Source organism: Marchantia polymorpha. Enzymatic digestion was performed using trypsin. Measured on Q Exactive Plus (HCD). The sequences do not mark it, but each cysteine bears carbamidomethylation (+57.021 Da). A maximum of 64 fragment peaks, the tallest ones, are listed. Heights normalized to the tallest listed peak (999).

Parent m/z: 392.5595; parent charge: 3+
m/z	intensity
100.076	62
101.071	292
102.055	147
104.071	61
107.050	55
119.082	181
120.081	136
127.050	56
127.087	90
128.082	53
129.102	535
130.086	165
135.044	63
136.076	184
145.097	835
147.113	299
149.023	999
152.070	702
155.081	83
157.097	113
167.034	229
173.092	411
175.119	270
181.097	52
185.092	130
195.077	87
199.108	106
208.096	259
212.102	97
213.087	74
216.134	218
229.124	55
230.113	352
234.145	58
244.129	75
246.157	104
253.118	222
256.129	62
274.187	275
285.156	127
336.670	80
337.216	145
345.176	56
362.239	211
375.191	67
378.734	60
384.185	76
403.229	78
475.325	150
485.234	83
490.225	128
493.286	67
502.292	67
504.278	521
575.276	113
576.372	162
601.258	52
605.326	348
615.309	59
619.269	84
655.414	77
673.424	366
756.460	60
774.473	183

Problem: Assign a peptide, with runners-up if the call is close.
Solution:
- TATQTPTISKK [98%]

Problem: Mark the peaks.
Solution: 145.097 [a2] | 129.102 [y1-H2O] | 173.092 [b2] | 673.424 [y6] | 147.113 [y1] | 101.071 [imm(Q)] | 362.239 [y3] | 774.473 [y7] | 130.086 [y1-NH3] | 576.372 [y5] | 475.325 [y4] | 337.216 [y6^2] | 485.234 [b5-H2O] | 155.081 [b2-H2O] | 655.414 [y6-H2O] | 384.185 [b4-H2O] | 502.292 [y9^2] | 493.286 [y9-H2O^2] | 256.129 [b3-H2O] | 378.734 [y7-H2O^2] | 756.460 [y7-H2O]